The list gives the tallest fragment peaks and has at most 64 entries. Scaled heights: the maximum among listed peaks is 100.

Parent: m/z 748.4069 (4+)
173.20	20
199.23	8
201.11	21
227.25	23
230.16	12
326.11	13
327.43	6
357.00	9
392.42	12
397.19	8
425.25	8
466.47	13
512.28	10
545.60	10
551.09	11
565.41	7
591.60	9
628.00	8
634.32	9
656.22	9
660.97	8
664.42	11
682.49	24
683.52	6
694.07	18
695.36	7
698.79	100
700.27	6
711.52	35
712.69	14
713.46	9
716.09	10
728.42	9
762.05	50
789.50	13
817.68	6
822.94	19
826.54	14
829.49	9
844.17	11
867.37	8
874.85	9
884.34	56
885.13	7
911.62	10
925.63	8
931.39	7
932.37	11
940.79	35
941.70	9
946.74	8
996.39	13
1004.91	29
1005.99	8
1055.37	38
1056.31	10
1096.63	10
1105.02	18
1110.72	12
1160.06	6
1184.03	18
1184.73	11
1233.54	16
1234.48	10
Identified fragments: 711.52 is y7, 911.62 is y9, 762.05 is y15^2, 826.54 is y16^2, 884.34 is y17^2, 940.79 is y18^2, 1004.91 is y19^2, 1055.37 is y20^2, 1105.02 is y21^2, 1184.03 is y23^2, 1233.54 is y24^2, 201.11 is b2, 817.68 is y16-18^2, 1160.06 is b23-18^2, 173.20 is a2, 712.69 is y7 isotope
Peptide: ISPEVVSAVTQIDEPSKLADTVGSHLAVK
Match confidence: 99%
Chemical formula: C131H220N34O45
Precursor mass error: +0.4 ppm
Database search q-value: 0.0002
Protein: Lon protease (lon, A0AAX3WQH4)
Protein positions: 155-183
Species: Methylorubrum extorquens
Observed mass: 2989.598 Da

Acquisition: This one is from Methylorubrum extorquens PA1. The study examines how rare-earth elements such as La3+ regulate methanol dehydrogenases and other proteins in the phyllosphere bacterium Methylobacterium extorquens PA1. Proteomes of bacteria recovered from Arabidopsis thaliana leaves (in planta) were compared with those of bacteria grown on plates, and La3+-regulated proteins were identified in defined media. Recorded for this sample: strain: PA1; material: bacterial cells. Digestion protease: trypsin. Instrument = Orbitrap Fusion; fragmentation = HCD. The fragment scans are low resolution (about ±0.5 m/z).